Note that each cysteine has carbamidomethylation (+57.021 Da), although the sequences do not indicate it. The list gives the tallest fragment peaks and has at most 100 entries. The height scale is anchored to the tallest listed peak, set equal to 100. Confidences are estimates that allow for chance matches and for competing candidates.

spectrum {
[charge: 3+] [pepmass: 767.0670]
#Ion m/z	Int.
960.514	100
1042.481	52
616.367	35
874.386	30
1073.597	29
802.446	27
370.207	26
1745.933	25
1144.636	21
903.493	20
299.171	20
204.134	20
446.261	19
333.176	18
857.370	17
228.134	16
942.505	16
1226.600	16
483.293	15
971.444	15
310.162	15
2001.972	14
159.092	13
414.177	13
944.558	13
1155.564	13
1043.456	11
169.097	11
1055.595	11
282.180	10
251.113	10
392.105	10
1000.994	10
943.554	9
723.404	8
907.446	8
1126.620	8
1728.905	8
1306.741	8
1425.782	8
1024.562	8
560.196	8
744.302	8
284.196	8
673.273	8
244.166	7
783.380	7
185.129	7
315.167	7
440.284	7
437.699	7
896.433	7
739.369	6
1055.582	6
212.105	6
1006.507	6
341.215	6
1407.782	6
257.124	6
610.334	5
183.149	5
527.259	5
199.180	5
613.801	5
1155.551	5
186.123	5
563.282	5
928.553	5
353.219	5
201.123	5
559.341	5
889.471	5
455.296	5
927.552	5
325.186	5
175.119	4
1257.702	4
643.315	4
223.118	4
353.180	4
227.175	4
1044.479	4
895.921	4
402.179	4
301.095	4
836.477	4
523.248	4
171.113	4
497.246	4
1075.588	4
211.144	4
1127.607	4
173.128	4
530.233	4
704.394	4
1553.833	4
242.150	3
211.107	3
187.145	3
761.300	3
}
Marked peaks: y9 = 960.514, b10 = 1042.481, y6 = 616.367, b8 = 874.386, y10 = 1073.597, y7 = 802.446, b4 = 370.207, y11 = 1144.636, y8 = 903.493, b3 = 299.171, y2 = 204.134, y4 = 446.261, y3 = 333.176, b8-NH3 = 857.370, b2 = 228.134, y9-H2O = 942.505, b12 = 1226.600, b5 = 483.293, b9 = 971.444, W immonium = 159.092, b11 = 1155.564, internal-AP = 169.097, internal-PAL = 282.180, internal-CCA = 392.105, y11-H2O = 1126.620, internal-GLL = 284.196, internal-AI = 185.129, y3-H2O = 315.167, y10-H2O = 1055.582, internal-NAA = 257.124, internal-LL-CO = 199.180, y2-H2O = 186.123, internal-APAL = 353.219, y5 = 559.341, a5 = 455.296, b6 = 643.315, b4-NH3 = 353.180, internal-LL = 227.175, internal-GTWG = 402.179, internal-LG = 171.113, y11-NH3 = 1127.607, internal-ALG = 242.150, b2-NH3 = 211.107
Suggested sequence: LNAAICCAPALALGTWGLLEGK (prob. 99%)
Modified residues: only the fixed ones | Monoisotopic mass: 2298.1864 Da | Protein: Protein DJ-1 homolog A (DJ1A, Q9FPF0) | Order not shown by the fragments: L1-N2, C7-A8, G21-K22

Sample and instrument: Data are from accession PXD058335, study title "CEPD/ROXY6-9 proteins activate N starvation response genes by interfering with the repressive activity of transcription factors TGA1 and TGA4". Sample organism: Arabidopsis thaliana. The sample: strain: Col-0; material: root; treatment: biotin 150 µM, 1 h; extract: streptavidin pull-down of biotinylated proteins. Proteolysis was carried out with trypsin. Mass spectrometer: Q Exactive HF. Note that fragments of known charge are reported as if singly charged.